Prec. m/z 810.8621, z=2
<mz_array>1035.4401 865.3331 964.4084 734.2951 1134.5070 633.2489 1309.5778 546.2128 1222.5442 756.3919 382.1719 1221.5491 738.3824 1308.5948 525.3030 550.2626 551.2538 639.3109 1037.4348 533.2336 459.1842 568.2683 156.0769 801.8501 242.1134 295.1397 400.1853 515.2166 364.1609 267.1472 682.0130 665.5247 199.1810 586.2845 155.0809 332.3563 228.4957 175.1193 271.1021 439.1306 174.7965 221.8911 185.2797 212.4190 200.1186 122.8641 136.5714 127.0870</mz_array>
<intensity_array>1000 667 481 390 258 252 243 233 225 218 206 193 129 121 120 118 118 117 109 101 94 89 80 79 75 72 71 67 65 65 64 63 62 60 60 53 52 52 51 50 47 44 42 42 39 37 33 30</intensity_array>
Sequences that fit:
1) GPSASSVAVMTSSTSDH (99%)
Mods: none; Molecular formula: C64H105N19O28S; Monoisotopic mass: 1619.7097 Da; Precursor error: -0.0 ppm; Cleavages seen: 14 of 16; Neutral mass: 1619.710 Da
Fragment annotation:
y10	1035.4401
y8	865.3331
y9	964.4084
y7	734.2951
y11	1134.5070
y6	633.2489
y5	546.2128
y12 M+1	1222.5442
b9	756.3919
b5-H2O	382.1719
y12	1221.5491
b9-H2O	738.3824
y13	1308.5948
b8-H2O	639.3109
y4	459.1842
b7-H2O	568.2683
y1	156.0769
precursor-H2O²⁺	801.8501
b3	242.1134
b4-H2O	295.1397
b5	400.1853
b7	586.2845
b2	155.0809
y2	271.1021
a2	127.0870

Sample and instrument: The biological material was derived from Homo sapiens. Frag. method: HCD.